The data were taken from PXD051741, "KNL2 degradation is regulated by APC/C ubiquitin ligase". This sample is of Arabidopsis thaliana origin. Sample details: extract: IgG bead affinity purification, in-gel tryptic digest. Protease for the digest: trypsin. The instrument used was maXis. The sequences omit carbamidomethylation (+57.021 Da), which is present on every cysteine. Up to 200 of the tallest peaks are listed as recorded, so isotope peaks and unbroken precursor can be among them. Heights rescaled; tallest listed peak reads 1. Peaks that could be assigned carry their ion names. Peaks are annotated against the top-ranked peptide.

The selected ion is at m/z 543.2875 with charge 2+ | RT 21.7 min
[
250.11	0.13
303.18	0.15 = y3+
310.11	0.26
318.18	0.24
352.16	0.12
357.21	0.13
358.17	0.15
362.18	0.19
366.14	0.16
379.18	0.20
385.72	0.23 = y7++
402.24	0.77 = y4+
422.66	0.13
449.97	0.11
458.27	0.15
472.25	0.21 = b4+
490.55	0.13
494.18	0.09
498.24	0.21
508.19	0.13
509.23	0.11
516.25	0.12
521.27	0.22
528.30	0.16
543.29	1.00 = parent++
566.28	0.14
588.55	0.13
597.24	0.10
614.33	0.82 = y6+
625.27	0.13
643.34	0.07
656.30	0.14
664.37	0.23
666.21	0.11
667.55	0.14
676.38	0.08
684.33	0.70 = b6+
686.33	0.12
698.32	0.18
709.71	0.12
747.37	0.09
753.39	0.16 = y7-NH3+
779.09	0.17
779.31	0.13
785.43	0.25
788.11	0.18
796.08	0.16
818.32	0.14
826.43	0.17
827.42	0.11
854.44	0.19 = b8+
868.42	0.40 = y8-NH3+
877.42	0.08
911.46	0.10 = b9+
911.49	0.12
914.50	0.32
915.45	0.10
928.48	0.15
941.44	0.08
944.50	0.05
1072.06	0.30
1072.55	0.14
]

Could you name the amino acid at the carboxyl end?
Arginine (R)

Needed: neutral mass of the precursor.
Subtract 1.00728 from the m/z and multiply the result by 2: 1084.560 Da.

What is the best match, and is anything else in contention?
TVDRPDVAGR (confidence 0.99)